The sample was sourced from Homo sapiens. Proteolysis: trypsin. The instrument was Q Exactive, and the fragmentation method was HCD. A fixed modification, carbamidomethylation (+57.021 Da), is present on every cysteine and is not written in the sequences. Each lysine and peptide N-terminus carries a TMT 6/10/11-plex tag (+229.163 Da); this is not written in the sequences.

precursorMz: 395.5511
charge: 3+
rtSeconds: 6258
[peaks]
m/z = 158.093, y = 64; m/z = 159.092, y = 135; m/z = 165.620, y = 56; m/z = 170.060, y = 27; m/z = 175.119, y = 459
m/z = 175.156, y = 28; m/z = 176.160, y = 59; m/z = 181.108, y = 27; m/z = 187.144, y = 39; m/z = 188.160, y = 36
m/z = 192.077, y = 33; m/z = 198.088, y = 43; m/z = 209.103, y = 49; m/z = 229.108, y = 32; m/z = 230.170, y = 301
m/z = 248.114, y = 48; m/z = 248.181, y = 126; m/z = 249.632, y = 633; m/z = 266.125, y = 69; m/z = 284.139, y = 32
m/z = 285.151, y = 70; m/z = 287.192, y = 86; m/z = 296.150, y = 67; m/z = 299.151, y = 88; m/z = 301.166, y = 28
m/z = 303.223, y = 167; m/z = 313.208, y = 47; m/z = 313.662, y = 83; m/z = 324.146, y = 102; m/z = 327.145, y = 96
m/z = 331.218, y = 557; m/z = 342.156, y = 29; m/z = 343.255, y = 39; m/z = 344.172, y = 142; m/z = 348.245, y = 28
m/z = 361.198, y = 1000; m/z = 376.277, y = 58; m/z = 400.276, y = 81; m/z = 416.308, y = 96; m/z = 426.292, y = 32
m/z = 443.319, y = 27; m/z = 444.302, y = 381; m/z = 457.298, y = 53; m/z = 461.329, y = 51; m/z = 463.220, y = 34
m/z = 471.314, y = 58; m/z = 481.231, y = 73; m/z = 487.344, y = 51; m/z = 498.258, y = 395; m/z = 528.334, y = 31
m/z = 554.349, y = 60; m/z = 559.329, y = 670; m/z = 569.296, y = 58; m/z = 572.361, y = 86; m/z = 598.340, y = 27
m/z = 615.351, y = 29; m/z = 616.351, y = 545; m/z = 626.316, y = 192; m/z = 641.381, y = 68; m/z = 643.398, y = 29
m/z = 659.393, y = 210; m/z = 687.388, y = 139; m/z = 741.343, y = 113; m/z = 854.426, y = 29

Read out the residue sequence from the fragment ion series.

Precursor record: m/z 395.5511 | charge 3+ | neutral mass 1183.631 Da.

Here is the y series, read from the C-terminus and starting from water plus a proton (19.018):
y1 175.119: +156.101 = R
y2 361.198: +186.079 = W
y3 498.258: +137.060 = H
y4 569.296: +71.038 = A
y5 626.316: +57.020 = G
y6 741.343: +115.027 = D
y7 854.426: +113.083 = L/I
MH+ - last y ion: 330.21 = T with the terminal +229.16

The b ions, taken from the N-terminus, build up from a proton (1.007):
b1 331.218: +330.211 = T with the terminal +229.16
b2 444.302: +113.084 = L/I
b3 559.329: +115.027 = D
b4 616.351: +57.022 = G
b5 687.388: +71.037 = A
From the end of the b ladder to the whole peptide (MH+, less water): 479.24 = a stretch that the mass alone does not identify

matched_peptide = TLDGAHWR; calculated_mass = 1183.630 Da. These steps cannot tell L from I.

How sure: confident
Ions assigned: 158.093 y1-NH3; 159.092 imm(W); 175.119 y1; 181.108 internal AH-CO; 209.103 internal AH; 230.170 cleaved tag; 249.632 y3++; 266.125 internal GAH; 285.151 y4++; 296.150 internal HW-CO; 303.223 a1; 313.662 y5++; 324.146 internal HW; 331.218 b1; 344.172 y2-NH3; 361.198 y2; 416.308 a2; 426.292 b2-H2O; 444.302 b2; 481.231 y3-NH3; 498.258 y3; 559.329 b3; 569.296 y4; 598.340 b4-H2O; 616.351 b4; 626.316 y5; 659.393 a5; 687.388 b5; 741.343 y6; 854.426 y7